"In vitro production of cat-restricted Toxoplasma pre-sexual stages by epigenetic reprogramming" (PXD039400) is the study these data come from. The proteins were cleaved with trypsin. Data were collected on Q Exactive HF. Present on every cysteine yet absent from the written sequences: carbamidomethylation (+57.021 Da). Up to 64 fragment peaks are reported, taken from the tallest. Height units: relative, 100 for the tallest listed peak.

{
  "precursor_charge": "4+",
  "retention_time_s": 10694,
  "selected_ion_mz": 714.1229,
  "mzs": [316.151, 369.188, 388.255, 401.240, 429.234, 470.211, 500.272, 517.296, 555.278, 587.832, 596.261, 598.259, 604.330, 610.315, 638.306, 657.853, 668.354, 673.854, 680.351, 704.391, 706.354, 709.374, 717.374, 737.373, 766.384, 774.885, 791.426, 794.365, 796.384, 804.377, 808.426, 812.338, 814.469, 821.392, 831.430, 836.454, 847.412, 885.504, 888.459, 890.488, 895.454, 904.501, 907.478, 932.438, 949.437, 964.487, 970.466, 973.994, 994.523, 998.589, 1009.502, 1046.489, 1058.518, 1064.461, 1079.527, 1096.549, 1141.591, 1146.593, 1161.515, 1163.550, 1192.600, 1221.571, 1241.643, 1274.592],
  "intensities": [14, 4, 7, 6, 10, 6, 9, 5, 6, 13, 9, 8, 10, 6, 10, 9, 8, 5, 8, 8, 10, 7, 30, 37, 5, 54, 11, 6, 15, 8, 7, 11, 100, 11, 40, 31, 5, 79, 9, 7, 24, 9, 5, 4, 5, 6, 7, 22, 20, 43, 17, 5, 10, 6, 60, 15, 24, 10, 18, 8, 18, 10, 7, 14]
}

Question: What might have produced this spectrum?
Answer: FQGHPAVVAGDLLDSGDQRPYLELGAK (high)

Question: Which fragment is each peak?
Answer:
1079.53: b11
774.89: y14++
831.43: y15++
737.37: b7
836.45: b8
717.37: y13++
973.99: y18++
1192.60: b12
1009.50: y19++
316.15: LDS internal
587.83: y10++
638.31: b6
429.23: LLDS internal
706.35: y20+++
500.27: y5-NH3
388.26: y4
890.49: y8
709.37: a7
964.49: b10
470.21: b4
766.38: y14-NH3++
673.85: y12++
517.30: y5
907.48: b9
369.19: b7++

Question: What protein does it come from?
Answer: EF hand domain-containing protein (BN1205_037670, B6KT39, Toxoplasma gondii), residues 1416 to 1442.

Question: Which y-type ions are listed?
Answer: y4, y5, y8, y10, y12, y13, y14, y15, y18, y19 and y20.

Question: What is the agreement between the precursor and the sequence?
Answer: Taking 714.1187 as the calculated m/z, the error equals +5.9 ppm.

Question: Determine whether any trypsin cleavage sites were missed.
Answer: The peptide contains none.